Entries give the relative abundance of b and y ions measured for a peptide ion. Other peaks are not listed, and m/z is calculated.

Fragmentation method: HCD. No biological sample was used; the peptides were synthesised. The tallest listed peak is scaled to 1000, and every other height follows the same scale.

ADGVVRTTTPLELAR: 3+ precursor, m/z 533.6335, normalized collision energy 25
- 175.119|26 y(1)+
- 187.071|198 b(2)+
- 244.093|85 b(3)+
- 246.156|26 y(2)+
- 343.161|59 b(4)+
- 349.713|746 y(6)++
- 359.240|66 y(3)+
- 400.237|59 y(7)++
- 400.717|11 b(8)++
- 442.230|99 b(5)+
- 451.241|28 b(9)++
- 488.283|239 y(4)+
- 499.767|20 b(10)++
- 556.309|7 b(11)++
- 579.336|85 y(10)++
- 598.331|17 b(6)+
- 601.367|129 y(5)+
- 620.830|8 b(12)++
- 628.870|668 y(11)++
- 678.404|62 y(12)++
- 698.420|589 y(6)+
- 706.915|1000 y(13)++
- 764.428|253 y(14)++
- 799.467|63 y(7)+
- 800.426|40 b(8)+
- 900.515|6 y(8)+
- 901.474|245 b(9)+
- 1001.563|7 y(9)+
- 1111.611|6 b(11)+

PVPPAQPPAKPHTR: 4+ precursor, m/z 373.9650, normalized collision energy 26
- 175.119|56 y(1)+
- 197.128|122 b(2)+
- 255.643|60 y(4)++
- 269.493|6 y(7)+++
- 276.167|26 y(2)+
- 294.181|138 b(3)+
- 301.843|152 y(8)+++
- 319.690|53 y(5)++
- 355.209|30 y(6)++
- 391.234|132 b(4)+
- 400.560|54 y(11)+++
- 403.735|591 y(7)++
- 413.226|26 y(3)+
- 432.911|172 y(12)+++
- 452.262|1000 y(8)++
- 462.271|193 b(5)+
- 510.278|450 y(4)+
- 551.809|9 y(10)++
- 590.330|65 b(6)+
- 600.336|80 y(11)++
- 638.373|77 y(5)+
- 709.410|99 y(6)+
- 806.463|169 y(7)+
- 903.516|33 y(8)+

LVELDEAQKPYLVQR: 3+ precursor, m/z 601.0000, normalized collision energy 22
- 175.119|20 y(1)+
- 213.160|296 b(2)+
- 342.202|81 b(3)+
- 388.227|33 y(6)++
- 452.274|35 y(7)++
- 455.286|79 b(4)+
- 616.343|34 y(10)++
- 673.857|145 y(11)++
- 730.399|191 y(12)++
- 775.446|28 y(6)+
- 794.920|1000 y(13)++
- 844.454|126 y(14)++

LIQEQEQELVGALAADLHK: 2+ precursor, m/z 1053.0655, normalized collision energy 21
- 147.113|25 y(1)+
- 227.175|29 b(2)+
- 284.172|145 y(2)+
- 355.234|159 b(3)+
- 397.256|193 y(3)+
- 484.277|143 b(4)+
- 512.283|177 y(4)+
- 583.320|225 y(5)+
- 612.335|109 b(5)+
- 654.357|340 y(6)+
- 741.378|181 b(6)+
- 767.441|227 y(7)+
- 811.431|45 y(15)++
- 838.478|131 y(8)+
- 869.436|97 b(7)+
- 875.952|72 y(16)++
- 895.500|1000 y(9)+
- 939.981|379 y(17)++
- 980.013|122 b(18)++
- 994.568|355 y(10)+
- 996.523|57 y(18)++
- 998.479|229 b(8)+
- 1107.652|211 y(11)+
- 1111.563|283 b(9)+
- 1210.631|423 b(10)+
- 1236.695|167 y(12)+
- 1267.653|226 b(11)+
- 1338.690|97 b(12)+
- 1364.753|123 y(13)+
- 1451.774|109 b(13)+
- 1493.796|130 y(14)+
- 1522.811|59 b(14)+
- 1593.848|43 b(15)+
- 1621.854|56 y(15)+
- 1708.875|26 b(16)+
- 1750.897|74 y(16)+

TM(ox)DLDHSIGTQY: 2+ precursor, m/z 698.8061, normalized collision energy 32
- 182.081|1000 y(1)+
- 249.090|627 b(2)+
- 310.140|456 y(2)+
- 364.117|596 b(3)+
- 408.663|433 b(7)++
- 411.187|102 y(3)+
- 477.201|144 b(4)+
- 493.716|182 b(9)++
- 544.240|127 b(10)++
- 592.228|193 b(5)+
- 729.287|401 b(6)+
- 816.319|951 b(7)+
- 929.403|583 b(8)+
- 986.425|723 b(9)+
- 1087.472|299 b(10)+
- 1148.522|142 y(10)+

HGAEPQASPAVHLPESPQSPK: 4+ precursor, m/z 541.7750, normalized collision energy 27
- 147.113|23 y(1)+
- 195.088|22 b(2)+
- 244.166|69 y(2)+
- 246.614|19 b(5)++
- 266.125|172 b(3)+
- 310.643|394 b(6)++
- 331.198|39 y(3)+
- 346.162|320 b(7)++
- 389.678|77 b(8)++
- 395.167|544 b(4)+
- 432.555|34 b(13)+++
- 435.222|142 y(8)++
- 462.917|273 y(13)+++
- 491.764|21 y(9)++
- 491.928|100 y(14)+++
- 523.257|23 b(11)++
- 556.309|43 y(5)+
- 560.293|80 y(10)++
- 590.644|40 y(17)+++
- 609.828|45 y(11)++
- 620.279|292 b(6)+
- 643.341|43 y(6)+
- 645.346|76 y(12)++
- 648.328|63 b(13)++
- 691.316|157 b(7)+
- 693.872|1000 y(13)++
- 737.388|350 y(14)++
- 772.384|21 y(7)+
- 772.907|386 y(15)++
- 778.348|39 b(8)+
- 869.436|365 y(8)+
- 982.520|57 y(9)+
- 1119.579|47 y(10)+

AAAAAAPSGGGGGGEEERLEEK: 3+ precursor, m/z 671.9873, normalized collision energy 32
- 143.081|128 b(2)+
- 147.113|22 y(1)+
- 214.119|288 b(3)+
- 276.155|47 y(2)+
- 285.156|228 b(4)+
- 356.193|224 b(5)+
- 405.198|10 y(3)+
- 427.230|65 b(6)+
- 518.282|9 y(4)+
- 616.791|5 y(11)++
- 645.302|14 y(12)++
- 673.813|26 y(13)++
- 674.383|12 y(5)+
- 702.323|100 y(14)++
- 745.840|134 y(15)++
- 794.366|1000 y(16)++
- 803.426|21 y(6)+
- 829.884|246 y(17)++
- 865.403|114 y(18)++
- 900.922|53 y(19)++
- 932.468|15 y(7)+
- 936.440|25 y(20)++
- 1061.511|5 y(8)+
- 1118.532|12 y(9)+
- 1175.554|14 y(10)+
- 1232.575|14 y(11)+
- 1289.597|14 y(12)+
- 1346.618|14 y(13)+
- 1403.640|31 y(14)+
- 1490.672|30 y(15)+
- 1587.724|10 y(16)+

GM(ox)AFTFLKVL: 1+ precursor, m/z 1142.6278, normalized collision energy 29
- 205.064|60 b(2)+
- 231.170|16 y(2)+
- 276.101|169 b(3)+
- 359.265|293 y(3)+
- 423.170|106 b(4)+
- 472.349|194 y(4)+
- 524.217|153 b(5)+
- 619.418|119 y(5)+
- 671.286|296 b(6)+
- 784.370|427 b(7)+
- 867.534|54 y(7)+
- 912.465|141 b(8)+
- 938.571|54 y(8)+
- 1011.533|1000 b(9)+